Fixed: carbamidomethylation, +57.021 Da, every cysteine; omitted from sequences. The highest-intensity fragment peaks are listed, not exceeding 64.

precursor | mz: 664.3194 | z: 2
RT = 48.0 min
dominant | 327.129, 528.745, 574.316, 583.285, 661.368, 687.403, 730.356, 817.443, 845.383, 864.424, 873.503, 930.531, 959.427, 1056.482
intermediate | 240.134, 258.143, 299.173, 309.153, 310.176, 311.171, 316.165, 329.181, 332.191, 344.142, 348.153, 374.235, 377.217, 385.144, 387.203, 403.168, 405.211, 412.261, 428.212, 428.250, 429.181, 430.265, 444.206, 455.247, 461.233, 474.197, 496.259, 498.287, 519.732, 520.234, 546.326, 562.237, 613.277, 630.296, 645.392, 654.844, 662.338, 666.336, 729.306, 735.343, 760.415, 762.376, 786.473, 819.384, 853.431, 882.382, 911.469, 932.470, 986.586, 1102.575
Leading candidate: ASIPNDFSWYK
Probability correct: 0.99
Elemental formula: C63H86N14O18
Monoisotopic mass: 1326.6245 Da
Mass error: -0.2 ppm
Matched intensity: 31%
Backbone bonds with an ion: 7 of 10
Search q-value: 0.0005
Order not fixed by the main ion series: A1-I3, Y10-K11
Identified fragments:
m/z 310.18: y2
m/z 327.13: int(PND)
m/z 474.20: int(PNDF)
m/z 496.26: y3
m/z 519.73: y8-H2O^2+
m/z 520.23: y8-NH3^2+
m/z 528.75: y8^2+
m/z 583.29: y4
m/z 730.36: y5
m/z 845.38: y6
m/z 959.43: y7
m/z 1056.48: y8

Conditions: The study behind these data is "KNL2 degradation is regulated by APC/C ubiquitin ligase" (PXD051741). Sample origin: Arabidopsis thaliana. Recorded for this sample: extract: IgG bead affinity purification, in-gel tryptic digest. Enzyme used for proteolysis: trypsin. Acquisition instrument: maXis.